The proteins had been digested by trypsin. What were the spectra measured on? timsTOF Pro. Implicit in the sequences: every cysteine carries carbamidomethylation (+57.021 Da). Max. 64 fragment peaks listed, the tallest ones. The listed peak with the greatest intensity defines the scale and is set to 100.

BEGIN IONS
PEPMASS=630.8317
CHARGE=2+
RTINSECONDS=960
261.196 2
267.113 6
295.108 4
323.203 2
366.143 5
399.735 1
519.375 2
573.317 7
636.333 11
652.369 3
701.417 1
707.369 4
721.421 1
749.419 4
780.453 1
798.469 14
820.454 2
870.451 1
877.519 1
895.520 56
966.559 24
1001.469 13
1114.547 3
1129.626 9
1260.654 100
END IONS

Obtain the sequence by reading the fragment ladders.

The neutral mass calculated from the precursor m/z 630.8317 and charge 2+ is 1259.649 Da.

Stepping through the y ions from the C-terminus, beginning from water plus a proton (19.018):
y 573.317: +554.299 = a gap (residues unknown)
y 701.417: +128.100 = K
y 798.469: +97.052 = P
y 895.520: +97.051 = P
y 966.559: +71.039 = A
y 1129.626: +163.067 = Y
Gap from the last y ion to MH+: 131.03 = M

b ladder from the N-terminus, baseline proton = 1.007:
b2 295.108: +294.101 = a gap that may be F + M(+15.99), or M + Y (this step gives no order)
b3 366.143: +71.035 = A
b 1001.469: +635.326 = a gap (residues unknown)
b 1114.547: +113.078 = L/I
What remains between the final b ion and the whole peptide (MH+, less water)? 128.10 = K

From b 1001.469, y 573.317 and the neutral mass: 313.12 = a gap (residues unknown)

Sequence with mass gaps: MYAPPK(313.12 Da)LK. Read L as L or I.

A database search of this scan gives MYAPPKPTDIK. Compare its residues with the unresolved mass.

The gap of 313.12 is PTD, calculated 313.127.
Whole peptide: calculated 1259.658 Da, measured 1259.649.

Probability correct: 99%
Peak identities: 267.113 a2; 295.108 b2; 323.203 int(PPK); 366.143 b3; 399.735 y7^2; 573.317 y5; 636.333 int(PPKPTD); 701.417 y6; 780.453 y7-H2O; 798.469 y7; 877.519 y8-H2O; 895.520 y8; 966.559 y9; 1001.469 b9; 1114.547 b10; 1129.626 y10; 1260.654 parent